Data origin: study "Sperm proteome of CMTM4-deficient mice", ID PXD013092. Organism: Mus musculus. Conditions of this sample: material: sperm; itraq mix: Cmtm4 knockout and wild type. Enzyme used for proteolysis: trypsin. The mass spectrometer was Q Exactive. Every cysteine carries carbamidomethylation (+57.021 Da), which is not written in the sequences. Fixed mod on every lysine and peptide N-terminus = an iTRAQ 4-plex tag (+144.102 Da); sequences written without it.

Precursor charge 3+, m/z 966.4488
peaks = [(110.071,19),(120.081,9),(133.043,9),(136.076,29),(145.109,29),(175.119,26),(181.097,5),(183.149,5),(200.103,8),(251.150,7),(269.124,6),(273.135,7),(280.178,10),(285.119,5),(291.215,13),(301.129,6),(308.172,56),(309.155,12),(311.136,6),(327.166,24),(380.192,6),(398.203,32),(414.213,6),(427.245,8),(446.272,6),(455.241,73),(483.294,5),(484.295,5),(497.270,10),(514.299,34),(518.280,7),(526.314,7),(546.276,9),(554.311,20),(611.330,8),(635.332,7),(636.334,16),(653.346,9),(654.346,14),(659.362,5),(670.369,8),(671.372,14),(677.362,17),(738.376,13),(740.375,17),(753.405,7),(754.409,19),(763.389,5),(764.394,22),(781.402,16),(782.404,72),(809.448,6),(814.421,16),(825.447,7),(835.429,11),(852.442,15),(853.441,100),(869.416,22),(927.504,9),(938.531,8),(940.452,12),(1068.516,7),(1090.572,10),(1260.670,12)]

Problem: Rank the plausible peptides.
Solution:
#1 YFVGEEAQCMYDGLYLHYPIER (firm, 99%)

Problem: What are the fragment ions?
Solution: 455.241 is b2+, 308.172 is b1+, 514.299 is y4+, 145.109 is cleaved tag, 136.076 is imm. Y, 175.119 is y1+, 869.416 is b6+, 554.311 is b3+, 110.071 is imm. H, 677.362 is y5+, 740.375 is b5+, 814.421 is y6+, 940.452 is b7+, 1260.670 is y10+, 497.270 is y4-NH3+, 280.178 is a1+, 1090.572 is y8+, 927.504 is y7+, 120.081 is imm. F, 133.043 is imm. C(cam), 611.330 is b4+, 427.245 is a2+, 200.103 is internal AQ, 273.135 is internal HY-CO, 526.314 is a3+, 1068.516 is b8+, 251.150 is internal LH, 414.213 is internal YLH, 301.129 is internal HY